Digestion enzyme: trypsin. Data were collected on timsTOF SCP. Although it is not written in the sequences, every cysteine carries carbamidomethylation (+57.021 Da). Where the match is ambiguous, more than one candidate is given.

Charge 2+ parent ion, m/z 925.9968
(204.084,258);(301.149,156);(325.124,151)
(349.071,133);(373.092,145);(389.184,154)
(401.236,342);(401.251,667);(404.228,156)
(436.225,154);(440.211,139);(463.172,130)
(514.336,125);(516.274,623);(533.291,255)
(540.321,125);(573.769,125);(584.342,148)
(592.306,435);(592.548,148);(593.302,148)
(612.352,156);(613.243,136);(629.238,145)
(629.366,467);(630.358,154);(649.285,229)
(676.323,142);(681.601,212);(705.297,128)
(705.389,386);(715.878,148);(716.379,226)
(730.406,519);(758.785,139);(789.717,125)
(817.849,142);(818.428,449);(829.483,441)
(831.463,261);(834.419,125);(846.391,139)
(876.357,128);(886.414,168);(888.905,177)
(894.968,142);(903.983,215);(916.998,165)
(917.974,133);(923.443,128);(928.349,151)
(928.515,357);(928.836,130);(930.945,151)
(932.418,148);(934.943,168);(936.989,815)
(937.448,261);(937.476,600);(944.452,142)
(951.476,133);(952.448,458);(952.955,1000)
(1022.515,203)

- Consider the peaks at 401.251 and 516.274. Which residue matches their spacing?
  Observed difference: 115.023. Matching residue: aspartate (D). Residue mass: 115.027.

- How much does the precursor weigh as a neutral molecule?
  1849.979 Da; that is (m/z − 1.00728) times 2.

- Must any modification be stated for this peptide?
  No, there is none to report.

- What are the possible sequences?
  SKGKDITVTSELSTTQR 99%

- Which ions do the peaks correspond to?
  int. GKD (301.15), b4 (401.25), y3 (404.23), b5 (516.27), y5 (592.31), b6 (629.37), b12++ (630.36), y6 (705.39), b14-NH3++ (715.88), b14-NH3++ 13C (716.38), b7 (730.41), y15++ (818.43), b8 (829.48), y7 (834.42), parent-H2O++ (917.00), y9 (1022.52)